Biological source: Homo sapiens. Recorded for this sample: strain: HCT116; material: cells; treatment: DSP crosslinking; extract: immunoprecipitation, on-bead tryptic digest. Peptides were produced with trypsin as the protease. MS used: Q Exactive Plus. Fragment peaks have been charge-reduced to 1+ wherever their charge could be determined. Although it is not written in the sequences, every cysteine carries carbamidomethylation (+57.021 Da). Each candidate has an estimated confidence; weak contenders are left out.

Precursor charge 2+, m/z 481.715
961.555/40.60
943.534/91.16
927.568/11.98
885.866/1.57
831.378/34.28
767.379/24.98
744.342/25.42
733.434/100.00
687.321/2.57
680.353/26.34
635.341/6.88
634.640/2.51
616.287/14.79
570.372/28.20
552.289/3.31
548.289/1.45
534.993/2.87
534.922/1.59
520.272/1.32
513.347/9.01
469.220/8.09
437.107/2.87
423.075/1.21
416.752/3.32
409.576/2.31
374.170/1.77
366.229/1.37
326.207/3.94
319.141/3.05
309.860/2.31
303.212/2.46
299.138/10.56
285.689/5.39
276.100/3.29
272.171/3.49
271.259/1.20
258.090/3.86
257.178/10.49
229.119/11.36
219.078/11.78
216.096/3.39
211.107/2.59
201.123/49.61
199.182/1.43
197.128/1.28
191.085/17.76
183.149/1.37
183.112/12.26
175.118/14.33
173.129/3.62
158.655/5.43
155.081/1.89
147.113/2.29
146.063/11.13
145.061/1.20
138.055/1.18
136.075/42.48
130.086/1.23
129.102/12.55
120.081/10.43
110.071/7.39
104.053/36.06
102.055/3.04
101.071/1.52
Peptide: MSGAFFM(+15.99)R (high, 99%)
Elemental formula: C42H63N11O11S2 | Monoisotopic mass: 961.4150 Da | Protein: Dihydroxyacetone phosphate acyltransferase (GNPAT, O15228) | Protein positions: 203-210
Peak identities: 104.053 -> immonium M, 120.081 -> immonium F, 175.118 -> y1+, 191.085 -> a2+, 216.096 -> internal-SGA, 219.078 -> b2+, 258.090 -> b3-H2O+, 276.100 -> b3+, 469.220 -> y3+, 552.289 -> y4-CH4SO+, 616.287 -> y4+, 680.353 -> y6-CH4SO+, 687.321 -> y5+, 744.342 -> y6+, 767.379 -> y7-CH4SO+, 831.378 -> y7+